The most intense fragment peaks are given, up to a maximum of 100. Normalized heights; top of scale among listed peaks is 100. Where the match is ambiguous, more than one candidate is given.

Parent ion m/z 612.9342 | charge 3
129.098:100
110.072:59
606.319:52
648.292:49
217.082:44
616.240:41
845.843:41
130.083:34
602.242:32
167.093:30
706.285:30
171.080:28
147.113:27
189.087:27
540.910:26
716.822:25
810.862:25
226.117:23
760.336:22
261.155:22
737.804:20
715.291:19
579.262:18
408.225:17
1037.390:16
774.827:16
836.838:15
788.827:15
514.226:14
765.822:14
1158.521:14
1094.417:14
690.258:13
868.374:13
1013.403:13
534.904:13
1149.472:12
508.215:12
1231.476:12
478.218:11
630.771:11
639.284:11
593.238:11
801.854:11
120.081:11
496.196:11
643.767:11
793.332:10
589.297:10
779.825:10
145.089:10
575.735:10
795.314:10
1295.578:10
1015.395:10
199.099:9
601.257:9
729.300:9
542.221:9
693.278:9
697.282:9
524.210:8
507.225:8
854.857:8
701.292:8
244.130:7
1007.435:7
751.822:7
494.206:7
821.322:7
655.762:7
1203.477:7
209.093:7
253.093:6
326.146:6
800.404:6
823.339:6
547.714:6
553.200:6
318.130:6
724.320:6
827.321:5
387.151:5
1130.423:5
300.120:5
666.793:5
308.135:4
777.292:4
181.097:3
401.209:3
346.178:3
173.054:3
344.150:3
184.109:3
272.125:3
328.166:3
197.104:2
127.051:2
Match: TDTSHHDQDH(cam)PTFNK
Probability correct: 70%
Also possible: anything else (confidence 30%)
Explained peaks: 110.072 [imm(H)], 120.081 [imm(F)], 147.113 [y1], 189.087 [a2], 217.082 [b2], 244.130 [y2-NH3], 253.093 [int HD], 261.155 [y2], 300.120 [b3-H2O], 308.135 [int TSH-H2O], 318.130 [b3], 326.146 [int TSH], 328.166 [int PTF-H2O], 346.178 [int PTF], 387.151 [b4-H2O], 408.225 [y3], 507.225 [y12+++], 508.215 [int DH(cam)PT], 514.226 [a5], 524.210 [b5-H2O], 540.910 [y13+++], 542.221 [b5], 553.200 [int DQDH(cam)], 589.297 [y5-NH3], 606.319 [y5], 616.240 [b10++], 639.284 [y10-H2O++], 648.292 [y10++], 655.762 [b11-H2O++], 706.285 [b12-H2O++], 715.291 [b12++], 716.822 [y11++], 751.822 [y12-NH3++], 760.336 [y12++], 779.825 [b13-H2O++], 788.827 [b13++], 800.404 [y6], 801.854 [y13-H2O++], 810.862 [y13++], 836.838 [b14-H2O++], 845.843 [b14++], 868.374 [y14++], 1037.390 [b9], 1158.521 [y9], 1203.477 [a10], 1231.476 [b10], 1295.578 [y10]

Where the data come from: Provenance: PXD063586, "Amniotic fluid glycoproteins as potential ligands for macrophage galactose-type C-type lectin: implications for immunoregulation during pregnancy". Material from Homo sapiens was analysed. Experimental condition: material: amniotic fluid. Proteins were subjected to digestion with trypsin. The mass spectrometer was Orbitrap Exploris 480.